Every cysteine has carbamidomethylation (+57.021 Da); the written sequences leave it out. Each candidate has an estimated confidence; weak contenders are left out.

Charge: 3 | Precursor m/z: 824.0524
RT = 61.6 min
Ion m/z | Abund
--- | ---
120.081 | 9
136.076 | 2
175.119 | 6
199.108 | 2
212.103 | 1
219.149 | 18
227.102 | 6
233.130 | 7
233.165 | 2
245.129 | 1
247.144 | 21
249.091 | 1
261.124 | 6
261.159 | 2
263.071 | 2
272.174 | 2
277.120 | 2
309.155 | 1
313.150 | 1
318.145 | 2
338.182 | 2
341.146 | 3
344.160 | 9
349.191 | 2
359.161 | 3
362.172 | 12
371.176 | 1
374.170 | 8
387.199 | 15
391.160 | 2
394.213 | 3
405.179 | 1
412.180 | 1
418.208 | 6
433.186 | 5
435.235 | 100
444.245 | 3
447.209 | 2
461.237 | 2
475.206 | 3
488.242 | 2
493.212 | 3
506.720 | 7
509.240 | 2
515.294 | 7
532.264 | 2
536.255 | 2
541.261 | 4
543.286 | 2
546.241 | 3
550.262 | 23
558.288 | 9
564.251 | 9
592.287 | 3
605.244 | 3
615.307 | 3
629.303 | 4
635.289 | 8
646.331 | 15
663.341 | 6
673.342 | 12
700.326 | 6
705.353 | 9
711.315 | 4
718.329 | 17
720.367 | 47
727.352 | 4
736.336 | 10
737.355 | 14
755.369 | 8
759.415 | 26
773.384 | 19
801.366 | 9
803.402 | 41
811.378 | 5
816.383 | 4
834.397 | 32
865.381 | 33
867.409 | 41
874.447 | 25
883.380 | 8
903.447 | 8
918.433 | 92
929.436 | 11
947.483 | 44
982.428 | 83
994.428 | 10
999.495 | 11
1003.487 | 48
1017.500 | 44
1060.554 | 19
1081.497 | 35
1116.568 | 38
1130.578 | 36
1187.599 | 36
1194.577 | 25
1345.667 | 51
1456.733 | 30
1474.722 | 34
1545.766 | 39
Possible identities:
#1 VFFPYTMAATM[+15.9949]LVDM[+15.9949]GIDPYR (0.75)
#2 VFFPYTM[+15.9949]AATMLVDM[+15.9949]GIDPYR (0.20)
These differ only in where the modification sits.
From protein: 3-hydroxyacyl-CoA dehydrogenase (PPAR00522_LOCUS4198, A0A7S0UTE4) | Position in protein: 500-520
Assigned peaks (top candidate):
y3 435.235
y8-CH4SO 918.433
y8 982.428
y6 720.367
y9-CH4SO 1017.500
y7 867.409
y7-CH4SO 803.402
y10-CH4SO 1130.578
y9 1081.497
y10 1194.577
y4 550.262
b2 247.144
a2 219.149
PYT internal 362.172
PYTMA internal 564.251
immonium F 120.081
PYT-H2O internal 344.160
PYTMAA internal 635.289
b6 755.369
y5 663.341
y1 175.119
y3-NH3 418.208
b3 394.213
PYTM internal 493.212
immonium Y 136.076
FPYT internal 509.240
M[+15.9949]GI internal 318.145
y2 338.182

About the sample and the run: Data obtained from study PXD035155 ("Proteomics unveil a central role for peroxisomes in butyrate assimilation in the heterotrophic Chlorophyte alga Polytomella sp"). Sample species: Polytomella sp. SAG 198.80. Digestion protease: trypsin. Run on Q Exactive HF.